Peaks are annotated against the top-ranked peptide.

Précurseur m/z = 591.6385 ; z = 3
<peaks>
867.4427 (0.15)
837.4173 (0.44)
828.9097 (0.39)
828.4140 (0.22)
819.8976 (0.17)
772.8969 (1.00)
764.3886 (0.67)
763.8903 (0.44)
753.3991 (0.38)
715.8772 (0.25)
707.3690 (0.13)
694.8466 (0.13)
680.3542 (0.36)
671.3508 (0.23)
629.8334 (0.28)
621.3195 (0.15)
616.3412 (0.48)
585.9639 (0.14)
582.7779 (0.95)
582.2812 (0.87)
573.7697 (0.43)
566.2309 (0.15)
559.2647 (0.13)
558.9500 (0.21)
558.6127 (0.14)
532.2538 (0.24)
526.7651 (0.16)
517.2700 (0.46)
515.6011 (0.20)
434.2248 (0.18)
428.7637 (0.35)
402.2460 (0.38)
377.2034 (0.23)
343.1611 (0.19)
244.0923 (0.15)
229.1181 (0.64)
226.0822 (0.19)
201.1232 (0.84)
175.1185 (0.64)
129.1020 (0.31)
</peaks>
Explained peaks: 175.1185: y1 +R, 428.7637: y6++, 629.8334: y10++, 680.3542: y11++ +T, 715.8772: y12++ +A, 772.8969: y13++ +N, 515.6011: y13+++, 837.4173: y14++ +E, 558.6127: y14+++, 229.1181: b2 +VE, 343.1611: b3 +N, 621.3195: y10-NH3++, 671.3508: y11-H2O++, 707.3690: y12-NH3++, 763.8903: y13-H2O++, 764.3886: y13-NH3++, 828.4140: y14-H2O++, 828.9097: y14-NH3++, 201.1232: a2, 585.9639: prec-NH3+++, 558.9500: y14+++ isotope
Assignment: VENATSEADRQQLRR
Probability: 99%
Next best: none
Chemical formula: C70H121N27O27; Calculated mass: 1771.8925 Da; Precursor mass error: +0.6 ppm; Matched intensity: 56%; Bonds covered: 7 of 14; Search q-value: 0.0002; Measured neutral mass: 1771.894 Da
Looks chimeric with: ENANHVDLNR/2 at m/z 591.29, with 244.0923: b2, 402.2460: y3, 517.2700: y4, 566.2309: b5, 616.3412: y5, 753.3991: y6, 867.4427: y7

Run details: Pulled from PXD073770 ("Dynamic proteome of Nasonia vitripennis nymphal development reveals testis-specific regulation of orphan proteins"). Derived from Nasonia vitripennis. Proteolysis was carried out with trypsin. Acquired on Q Exactive HF.